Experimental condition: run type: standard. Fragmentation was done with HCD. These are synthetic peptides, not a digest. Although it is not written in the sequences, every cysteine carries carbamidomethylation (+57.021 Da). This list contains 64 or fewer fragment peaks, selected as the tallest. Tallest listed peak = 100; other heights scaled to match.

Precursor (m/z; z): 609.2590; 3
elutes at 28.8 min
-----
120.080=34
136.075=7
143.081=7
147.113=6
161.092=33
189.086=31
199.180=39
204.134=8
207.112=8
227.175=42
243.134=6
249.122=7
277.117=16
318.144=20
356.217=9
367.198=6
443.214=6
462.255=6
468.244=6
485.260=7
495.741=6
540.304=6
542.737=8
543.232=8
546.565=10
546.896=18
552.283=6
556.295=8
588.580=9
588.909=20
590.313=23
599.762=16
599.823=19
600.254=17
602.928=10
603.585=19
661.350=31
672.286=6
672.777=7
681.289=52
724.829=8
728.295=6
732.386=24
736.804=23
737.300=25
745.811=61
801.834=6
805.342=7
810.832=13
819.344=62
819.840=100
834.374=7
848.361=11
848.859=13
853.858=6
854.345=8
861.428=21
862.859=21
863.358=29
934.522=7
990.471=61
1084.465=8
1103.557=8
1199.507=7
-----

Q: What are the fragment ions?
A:
ion	m/z
y1	147.113
y2	204.134
y3	367.198
y4	468.244
y7	834.374
y9	1084.465
y9++	542.737
y10++	599.762
y11++	681.289
y12++	745.811
y13++	819.344
y13+++	546.565
y14++	862.859
b2	189.086
y11-H2O++	672.286
y11-NH3++	672.777
y12-H2O++	736.804
y12-NH3++	737.300
y13-NH3++	810.832
y14-H2O++	853.858
y14-NH3++	854.345
b3-H2O	318.144
a2	161.092
precursor-NH3+++	603.585
FE-CO internal	249.122
FE internal	277.117
immonium F	120.080
immonium Y	136.075
y13+++ M+1	546.896
y13++ M+1	819.840
y14++ M+1	863.358

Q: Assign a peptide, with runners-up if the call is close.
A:
* TSFEYNSYDNHTYGK | 99%